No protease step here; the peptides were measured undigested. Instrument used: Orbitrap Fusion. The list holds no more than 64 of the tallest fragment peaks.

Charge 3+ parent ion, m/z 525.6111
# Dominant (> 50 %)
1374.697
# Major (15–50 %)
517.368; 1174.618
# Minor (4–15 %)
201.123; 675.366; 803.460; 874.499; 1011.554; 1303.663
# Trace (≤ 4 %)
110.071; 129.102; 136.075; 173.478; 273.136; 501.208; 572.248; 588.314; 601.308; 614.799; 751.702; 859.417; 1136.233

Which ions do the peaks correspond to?
110.071 [imm H]; 129.102 [y_1-H2O]; 136.075 [imm Y]; 201.123 [b_2]; 501.208 [internal-AEYH]; 675.366 [y_6]; 803.460 [y_7]; 874.499 [y_8]; 1011.554 [y_9]; 1174.618 [y_10]; 1303.663 [y_11]; 1374.697 [y_12]

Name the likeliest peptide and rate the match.
SLAEYHAKASEQLK
ID confidence: high
Other contenders: nothing close

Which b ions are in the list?
b2.

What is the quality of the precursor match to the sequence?
From the calculated m/z, 525.6106, an error of +0.9 ppm follows.

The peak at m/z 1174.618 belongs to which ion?
The signal at m/z 1174.618 corresponds to y_10, namely the last 10 residues (YHAKASEQLK), charge 1+.